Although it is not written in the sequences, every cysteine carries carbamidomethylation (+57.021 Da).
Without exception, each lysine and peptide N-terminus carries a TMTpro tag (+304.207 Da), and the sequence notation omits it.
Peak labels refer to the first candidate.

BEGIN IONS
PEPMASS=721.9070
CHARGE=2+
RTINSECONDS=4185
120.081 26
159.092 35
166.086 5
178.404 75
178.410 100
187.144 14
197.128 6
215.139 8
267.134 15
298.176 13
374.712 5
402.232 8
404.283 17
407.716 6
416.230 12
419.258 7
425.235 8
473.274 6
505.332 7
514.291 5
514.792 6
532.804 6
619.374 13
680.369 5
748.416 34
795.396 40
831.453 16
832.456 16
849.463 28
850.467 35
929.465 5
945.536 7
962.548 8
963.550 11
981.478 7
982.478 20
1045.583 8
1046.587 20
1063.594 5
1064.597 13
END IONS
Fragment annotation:
120.08: immonium F
166.09: y1
267.13: y2
404.28: b1
505.33: b2
619.37: b3
748.42: b4
831.45: b5-H2O
832.46: b5-H2O iso1
849.46: b5
962.55: b6
1045.58: b7-H2O
1063.59: b7
Matches:
* VTNETLTLTF	99%
PTMs: only the fixed ones
Monoisotopic mass: 1441.7989 Da
Intensity explained: 29%
Cleavages seen: 9 of 9
Protein's organism: Bos taurus

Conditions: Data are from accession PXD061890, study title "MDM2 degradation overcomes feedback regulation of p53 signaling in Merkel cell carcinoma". Source organism: Homo sapiens. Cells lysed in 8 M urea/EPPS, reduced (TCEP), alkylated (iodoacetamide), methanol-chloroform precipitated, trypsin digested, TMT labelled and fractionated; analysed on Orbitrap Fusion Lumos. The protease used was trypsin. Instrument used: Orbitrap Fusion Lumos. Fragmentation used: HCD.